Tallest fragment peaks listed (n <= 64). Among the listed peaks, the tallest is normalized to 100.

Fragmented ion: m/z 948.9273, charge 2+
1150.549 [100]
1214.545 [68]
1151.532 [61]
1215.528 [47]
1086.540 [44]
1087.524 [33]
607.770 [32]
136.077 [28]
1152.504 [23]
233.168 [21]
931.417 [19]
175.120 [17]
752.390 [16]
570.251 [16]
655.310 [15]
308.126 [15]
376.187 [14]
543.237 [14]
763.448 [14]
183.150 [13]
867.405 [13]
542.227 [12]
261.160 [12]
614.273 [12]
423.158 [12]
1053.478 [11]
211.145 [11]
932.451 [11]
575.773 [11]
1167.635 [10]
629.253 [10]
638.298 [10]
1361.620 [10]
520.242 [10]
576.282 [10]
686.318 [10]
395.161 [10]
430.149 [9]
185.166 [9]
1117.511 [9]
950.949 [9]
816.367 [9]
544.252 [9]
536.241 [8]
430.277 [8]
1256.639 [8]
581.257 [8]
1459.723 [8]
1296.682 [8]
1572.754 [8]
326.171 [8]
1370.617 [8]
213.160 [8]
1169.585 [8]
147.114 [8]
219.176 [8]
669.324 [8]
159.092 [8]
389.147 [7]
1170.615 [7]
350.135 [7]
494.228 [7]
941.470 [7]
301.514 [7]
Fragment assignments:
- 175.120: y1 +R
- 816.367: y6
- 931.417: y7 +D
- 1214.545: y9 +PW
- 607.770: y9^2+
- 261.160: b2 +IF
- 376.187: b3 +D
- 520.242: b5 +SG
- 867.405: y7-64
- 575.773: y9-64^2+
- 1370.617: y11-64
- 233.168: a2
- 308.126: int(SGY)
- 350.135: int(FDS)
- 136.077: immonium Y
- 159.092: immonium W
Best candidate: IFDSGYPWDM[Oxidation]VFM[Oxidation]TR
Match confidence: 0.99
Modifications: oxidation on M10 and oxidation on M13 | Monoisotopic mass: 1895.8222 Da | Matched intensity: 29% | Bond coverage: 7 of 14 | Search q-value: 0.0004 | Order taken from the database: I1-F2, S4-G5, P7-W8, M10-T14

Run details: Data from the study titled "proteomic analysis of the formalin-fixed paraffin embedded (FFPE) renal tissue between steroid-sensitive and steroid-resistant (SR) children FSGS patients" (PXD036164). Organism: Homo sapiens. The sample: material: kidney biopsy, formalin-fixed paraffin-embedded; clinical group: focal segmental glomerulosclerosis (children). The proteins had been digested by trypsin. Peptides were fragmented with HCD and the spectra were recorded on Q Exactive HF.